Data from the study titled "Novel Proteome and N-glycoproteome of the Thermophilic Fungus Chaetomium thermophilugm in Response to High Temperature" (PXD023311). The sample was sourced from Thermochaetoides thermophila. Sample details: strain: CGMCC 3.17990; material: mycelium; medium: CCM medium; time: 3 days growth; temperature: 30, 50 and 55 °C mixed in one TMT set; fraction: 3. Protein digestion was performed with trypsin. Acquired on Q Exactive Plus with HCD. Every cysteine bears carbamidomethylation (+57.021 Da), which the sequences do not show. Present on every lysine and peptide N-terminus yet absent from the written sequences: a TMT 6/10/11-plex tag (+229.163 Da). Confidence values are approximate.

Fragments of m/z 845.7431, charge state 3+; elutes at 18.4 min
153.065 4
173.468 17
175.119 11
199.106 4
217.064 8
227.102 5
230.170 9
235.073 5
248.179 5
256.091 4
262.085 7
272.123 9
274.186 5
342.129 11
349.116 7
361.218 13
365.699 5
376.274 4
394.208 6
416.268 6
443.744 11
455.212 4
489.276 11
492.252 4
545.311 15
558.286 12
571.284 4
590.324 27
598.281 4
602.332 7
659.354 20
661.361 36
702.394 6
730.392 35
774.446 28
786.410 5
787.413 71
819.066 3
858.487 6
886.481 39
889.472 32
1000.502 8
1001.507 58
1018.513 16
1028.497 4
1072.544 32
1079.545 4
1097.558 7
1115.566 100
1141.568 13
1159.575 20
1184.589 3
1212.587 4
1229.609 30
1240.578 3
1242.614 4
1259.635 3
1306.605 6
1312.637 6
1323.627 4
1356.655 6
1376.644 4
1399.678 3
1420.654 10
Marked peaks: 175.119 -> y1 +R, 274.186 -> y2 +V, 361.218 -> y3 +S, 489.276 -> y4 +Q, 590.324 -> y5 +T, 661.361 -> y6 +A, 774.446 -> y7 +L, 889.472 -> y8 +D, 1018.513 -> y9 +E, 1115.566 -> y10 +P, 558.286 -> y10²⁺, 1229.609 -> y11 +N, 1376.644 -> y12 +M[+15.9949], 416.268 -> b2 +SV, 545.311 -> b3 +E, 602.332 -> b4 +G, 659.354 -> b5 +G, 730.392 -> b6 +A, 787.413 -> b7 +G, 886.481 -> b8 +V, 1001.507 -> b9 +D, 1072.544 -> b10 +A, 1159.575 -> b11 +S, 1306.605 -> b12 +M[+15.9949], 1420.654 -> b13 +N, 1000.502 -> y9-H2O, 1097.558 -> y10-H2O, 1212.587 -> y11-NH3, 1312.637 -> y12-CH4SO, 1399.678 -> y13-CH4SO, 1141.568 -> b11-H2O, 1242.614 -> b12-CH4SO, 1356.655 -> b13-CH4SO, 702.394 -> a6, 858.487 -> a8, 199.106 -> PE-CO internal, 217.064 -> SM[+15.9949]-H2O internal, 227.102 -> PE internal, 235.073 -> SM[+15.9949] internal, 262.085 -> M[+15.9949]N internal, 272.123 -> GVD internal, 342.129 -> PED internal, 349.116 -> SM[+15.9949]N internal, 455.212 -> PEDL internal, 230.170 -> whole tag
Call: SVEGGAGVDASM[+15.9949]NPEDLATQSVR
Probability: 0.99
Monoisotopic mass: 2534.2122 Da; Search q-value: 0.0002; Source protein: Septin-type G domain-containing protein (CTHT_0011000, G0S0R8); Location: 294-316; Taxon: Chaetomium thermophilum